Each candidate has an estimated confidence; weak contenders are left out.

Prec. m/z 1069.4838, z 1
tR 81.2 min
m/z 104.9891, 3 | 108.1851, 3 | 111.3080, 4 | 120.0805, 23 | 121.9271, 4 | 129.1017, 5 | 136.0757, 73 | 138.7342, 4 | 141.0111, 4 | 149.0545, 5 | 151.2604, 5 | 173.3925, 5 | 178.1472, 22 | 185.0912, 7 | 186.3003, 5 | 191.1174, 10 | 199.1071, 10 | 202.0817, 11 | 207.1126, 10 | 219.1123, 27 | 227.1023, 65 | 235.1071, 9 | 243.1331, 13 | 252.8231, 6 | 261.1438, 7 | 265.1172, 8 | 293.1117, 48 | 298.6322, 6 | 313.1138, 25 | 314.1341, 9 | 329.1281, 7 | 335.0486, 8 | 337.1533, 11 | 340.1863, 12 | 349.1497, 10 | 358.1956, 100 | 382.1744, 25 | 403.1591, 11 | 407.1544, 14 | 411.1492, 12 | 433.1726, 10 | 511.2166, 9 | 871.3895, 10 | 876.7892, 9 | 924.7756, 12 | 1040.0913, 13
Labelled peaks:
y3 358.1956
immonium Y 136.0757
b2 219.1123
b3 382.1744
immonium F 120.0805
internal-YEN 407.1544
y2-H2O 243.1331
y3-H2O 340.1863
a2 191.1174
b4 511.2166
internal-SPE 314.1341
y2 261.1438
Candidate peptides: {"FAYENSPEL": "very high"}
Formula: C49H68N10O17; Theoretical neutral mass: 1068.4764 Da; Precursor error: +0.1 ppm; Matched intensity: 45%; Cleavages seen: 5 of 8; Protein's organism: Homo sapiens; Measured neutral mass: 1068.477 Da; Order taken from the database: F1-A2, N5-S6, E8-L9

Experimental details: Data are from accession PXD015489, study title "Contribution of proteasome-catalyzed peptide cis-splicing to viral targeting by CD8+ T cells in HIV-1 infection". Taxon: Homo sapiens. Conditions of this sample: strain: CD4.221 HLA-C*03:03 transfectant; material: B cell line cells; treatment: HIV-1 NL4-3 infection; extract: HLA class I-bound peptides (W6/32 immunoprecipitation). These peptides were analyzed without prior protease digestion. Data acquired on Orbitrap Fusion Lumos.